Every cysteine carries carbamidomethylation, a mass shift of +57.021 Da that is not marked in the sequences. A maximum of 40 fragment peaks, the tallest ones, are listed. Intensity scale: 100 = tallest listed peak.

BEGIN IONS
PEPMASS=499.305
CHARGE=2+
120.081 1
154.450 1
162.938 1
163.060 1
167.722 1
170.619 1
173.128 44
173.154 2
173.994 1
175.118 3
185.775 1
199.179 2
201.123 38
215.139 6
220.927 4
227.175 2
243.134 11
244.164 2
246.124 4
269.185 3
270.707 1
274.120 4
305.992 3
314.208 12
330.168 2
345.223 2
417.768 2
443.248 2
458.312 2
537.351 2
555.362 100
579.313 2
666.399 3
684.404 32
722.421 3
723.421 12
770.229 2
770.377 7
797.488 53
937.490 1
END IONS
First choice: SLLEPLGLR, probability 0.99
Modifications: none; Chemical formula: C45H80N12O13; Theoretical neutral mass: 996.5968 Da; Cleavages seen: 6 of 8; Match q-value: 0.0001; Source protein: Protein-arginine deiminase type-1 (Padi1, Q9Z185); Position in protein: 617-625; Species: Mus musculus; Neutral mass: 996.595 Da; Stretches of unproven order: S1-L2, G7-L8
Fragment matches: 175.118 [y1]; 345.223 [y3]; 458.312 [y4]; 555.362 [y5]; 684.404 [y6]; 797.488 [y7]; 201.123 [b2]; 314.208 [b3]; 443.248 [b4]; 666.399 [y6-H2O]; 173.128 [a2]; 199.179 [internal-LL-CO]; 215.139 [internal-LE-CO]; 227.175 [internal-LL]; 243.134 [internal-LE]

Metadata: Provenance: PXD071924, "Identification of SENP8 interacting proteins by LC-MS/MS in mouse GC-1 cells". organism=Mus musculus. Recorded for this sample: strain: GC-1 spermatogonial cell line; material: cell lysate; extract: anti-Flag immunoprecipitation, in-gel digest. The protease here was trypsin. Instrument: Orbitrap Fusion Lumos. Fragment peaks have been charge-reduced to 1+ wherever their charge could be determined.